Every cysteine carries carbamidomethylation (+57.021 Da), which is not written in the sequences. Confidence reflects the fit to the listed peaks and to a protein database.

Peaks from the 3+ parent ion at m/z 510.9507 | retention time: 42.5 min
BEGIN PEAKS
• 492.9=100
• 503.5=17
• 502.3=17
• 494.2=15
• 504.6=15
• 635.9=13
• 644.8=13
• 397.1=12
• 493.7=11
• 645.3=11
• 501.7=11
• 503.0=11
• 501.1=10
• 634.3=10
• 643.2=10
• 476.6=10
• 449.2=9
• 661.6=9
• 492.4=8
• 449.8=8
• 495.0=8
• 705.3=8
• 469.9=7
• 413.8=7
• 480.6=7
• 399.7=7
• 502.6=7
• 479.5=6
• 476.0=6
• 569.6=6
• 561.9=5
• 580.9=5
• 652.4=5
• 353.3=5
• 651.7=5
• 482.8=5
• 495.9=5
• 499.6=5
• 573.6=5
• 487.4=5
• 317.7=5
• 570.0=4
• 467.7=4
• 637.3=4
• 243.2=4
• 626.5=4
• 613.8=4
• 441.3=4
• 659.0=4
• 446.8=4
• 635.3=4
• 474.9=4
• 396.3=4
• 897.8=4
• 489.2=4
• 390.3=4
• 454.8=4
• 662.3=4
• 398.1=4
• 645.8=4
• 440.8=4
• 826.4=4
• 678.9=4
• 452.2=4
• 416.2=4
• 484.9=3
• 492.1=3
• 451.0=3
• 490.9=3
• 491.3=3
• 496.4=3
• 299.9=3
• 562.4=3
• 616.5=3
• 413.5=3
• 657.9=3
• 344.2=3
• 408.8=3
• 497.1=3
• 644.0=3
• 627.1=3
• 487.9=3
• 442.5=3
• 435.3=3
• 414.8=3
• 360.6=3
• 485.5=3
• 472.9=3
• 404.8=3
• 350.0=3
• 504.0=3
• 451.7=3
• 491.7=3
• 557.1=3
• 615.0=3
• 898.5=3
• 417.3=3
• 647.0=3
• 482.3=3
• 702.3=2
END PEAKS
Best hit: LEENKLVAMSQLR
Confidence: 99%
Chemical formula: C65H115N19O21S
Theoretical neutral mass: 1529.8236 Da
Share of listed intensity explained: 13%
Bonds covered: 5 of 12
Precursor neutral mass: 1529.830 Da
Order not shown by the fragments: L1-E2, E3-V7, Q11-R13
Peak identities: [(243.2, "b2"), (416.2, "y3"), (449.2, "b8^2"), (503.5, "y4"), (634.3, "y5"), (635.3, "y5 M+1"), (635.9, "y11-H2O^2"), (644.8, "y11^2"), (705.3, "y6"), (826.4, "b7")]

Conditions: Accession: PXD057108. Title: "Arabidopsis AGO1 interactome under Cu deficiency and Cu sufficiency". The sample was obtained from Arabidopsis thaliana. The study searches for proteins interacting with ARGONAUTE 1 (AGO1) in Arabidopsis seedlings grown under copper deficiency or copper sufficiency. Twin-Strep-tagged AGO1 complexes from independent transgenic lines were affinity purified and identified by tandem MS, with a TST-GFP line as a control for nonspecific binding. Digestion protease: trypsin. Spectra were acquired by CID fragmentation; the instrument was Orbitrap Fusion. Low-resolution MS/MS; allow 0.5 m/z on fragment masses.